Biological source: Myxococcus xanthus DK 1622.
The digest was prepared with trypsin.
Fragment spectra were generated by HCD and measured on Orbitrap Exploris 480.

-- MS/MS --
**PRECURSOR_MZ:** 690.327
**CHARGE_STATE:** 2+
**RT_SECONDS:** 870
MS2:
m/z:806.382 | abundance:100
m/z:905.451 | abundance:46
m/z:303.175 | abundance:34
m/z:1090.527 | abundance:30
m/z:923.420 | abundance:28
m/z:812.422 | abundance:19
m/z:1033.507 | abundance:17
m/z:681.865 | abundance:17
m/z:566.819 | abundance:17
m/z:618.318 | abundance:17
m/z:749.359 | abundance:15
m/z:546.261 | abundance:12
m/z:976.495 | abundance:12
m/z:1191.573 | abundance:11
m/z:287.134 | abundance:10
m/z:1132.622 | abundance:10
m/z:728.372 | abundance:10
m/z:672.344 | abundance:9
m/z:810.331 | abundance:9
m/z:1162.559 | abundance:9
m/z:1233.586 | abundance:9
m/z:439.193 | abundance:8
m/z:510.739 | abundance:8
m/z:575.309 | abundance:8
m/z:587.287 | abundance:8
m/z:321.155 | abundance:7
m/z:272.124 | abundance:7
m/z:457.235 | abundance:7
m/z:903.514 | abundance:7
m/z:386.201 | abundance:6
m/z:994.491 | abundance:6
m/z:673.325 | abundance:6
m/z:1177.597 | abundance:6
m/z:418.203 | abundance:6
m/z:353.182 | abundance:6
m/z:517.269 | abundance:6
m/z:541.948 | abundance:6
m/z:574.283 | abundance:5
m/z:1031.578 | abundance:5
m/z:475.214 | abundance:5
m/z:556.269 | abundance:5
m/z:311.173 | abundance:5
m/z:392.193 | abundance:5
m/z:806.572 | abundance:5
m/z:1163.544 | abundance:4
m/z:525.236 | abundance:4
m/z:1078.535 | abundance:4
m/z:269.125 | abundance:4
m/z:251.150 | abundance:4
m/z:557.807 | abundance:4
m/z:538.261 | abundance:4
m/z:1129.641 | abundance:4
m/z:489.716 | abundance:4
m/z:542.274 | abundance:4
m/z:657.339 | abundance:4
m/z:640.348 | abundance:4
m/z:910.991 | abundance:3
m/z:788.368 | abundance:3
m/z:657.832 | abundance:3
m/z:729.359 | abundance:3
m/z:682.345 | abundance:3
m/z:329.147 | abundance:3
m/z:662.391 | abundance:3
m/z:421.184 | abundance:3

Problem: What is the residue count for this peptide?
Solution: 14 residues in total.

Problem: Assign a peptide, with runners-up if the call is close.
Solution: TSTGGAVGMTVDQR [90%]

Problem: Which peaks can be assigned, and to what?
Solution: y7 = 806.38; y8 = 905.45; y2 = 303.18; y11 = 1090.53; y10 = 1033.51; y5 = 618.32; y6 = 749.36; y9 = 976.50; y12 = 1191.57; internal TGGA = 287.13; y12-H2O++ = 587.29; b3-H2O = 272.12; y3 = 418.20; y4 = 517.27; b7 = 574.28; b6 = 475.21; b7-H2O = 556.27; y7-H2O = 788.37; b4-H2O = 329.15

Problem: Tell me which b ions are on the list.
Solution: b6 and b7.

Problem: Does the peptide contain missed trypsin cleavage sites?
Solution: It has none.

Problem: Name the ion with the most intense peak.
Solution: What appears at m/z 806.382 is y7, namely the last 7 residues (GMTVDQR), charge 1+.

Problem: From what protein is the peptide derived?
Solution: 3-keto-5-aminohexanoate cleavage protein (MXAN_4384, Q1D466), residues 81 to 94.